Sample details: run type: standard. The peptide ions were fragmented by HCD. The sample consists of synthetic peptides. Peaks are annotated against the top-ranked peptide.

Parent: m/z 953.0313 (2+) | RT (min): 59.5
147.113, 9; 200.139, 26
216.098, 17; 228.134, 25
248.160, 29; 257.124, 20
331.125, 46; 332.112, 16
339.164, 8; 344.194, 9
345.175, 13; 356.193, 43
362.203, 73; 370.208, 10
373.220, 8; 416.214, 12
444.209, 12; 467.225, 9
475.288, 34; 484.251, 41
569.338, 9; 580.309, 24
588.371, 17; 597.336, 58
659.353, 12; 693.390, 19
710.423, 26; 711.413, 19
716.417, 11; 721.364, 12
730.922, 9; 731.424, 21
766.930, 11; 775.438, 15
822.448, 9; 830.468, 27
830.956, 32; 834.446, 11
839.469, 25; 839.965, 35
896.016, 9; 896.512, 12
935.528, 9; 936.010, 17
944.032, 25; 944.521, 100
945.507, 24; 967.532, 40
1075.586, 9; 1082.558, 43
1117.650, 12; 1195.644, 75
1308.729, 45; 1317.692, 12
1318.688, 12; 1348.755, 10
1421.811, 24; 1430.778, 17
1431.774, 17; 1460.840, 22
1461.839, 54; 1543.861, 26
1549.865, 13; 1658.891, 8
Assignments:
y_1: 147.113
a_2: 200.139
int(NT): 216.098
b_2: 228.134
y_2: 248.160
int(QQ): 257.124
b_3-NH3: 339.164
y_3-H2O: 344.194
y_3-NH3: 345.175
b_3: 356.193
y_3: 362.203
int(LQQ): 370.208
b_4-NH3: 467.225
y_4: 475.288
b_4: 484.251
a_5: 569.338
b_5-NH3: 580.309
y_5: 588.371
b_5: 597.336
b_11++: 659.353
b_6-NH3: 693.390
b_6: 710.423
y_12++: 711.413
y_13-NH3++: 766.930
y_13++: 775.438
y_7: 830.468
y_14-NH3++: 830.956
y_14++: 839.469
y_14++ isotope: 839.965
y_15++: 896.016
y_15++ isotope: 896.512
precursor-H2O++: 944.032
precursor-NH3++: 944.521
y_8: 967.532
b_9: 1075.586
y_9: 1082.558
y_10: 1195.644
y_11: 1308.729
b_11: 1317.692
b_11 isotope: 1318.688
y_12: 1421.811
b_12: 1430.778
b_12 isotope: 1431.774
b_13: 1543.861
y_13: 1549.865
Candidate: NLQQLILDHNQLINTK
ID confidence: 99%
Modifications: none
Monoisotopic mass: 1904.0480 Da
Precursor mass error: +0.0 ppm
Measured neutral mass: 1904.048 Da
Order not fixed by the main ion series: N10-Q11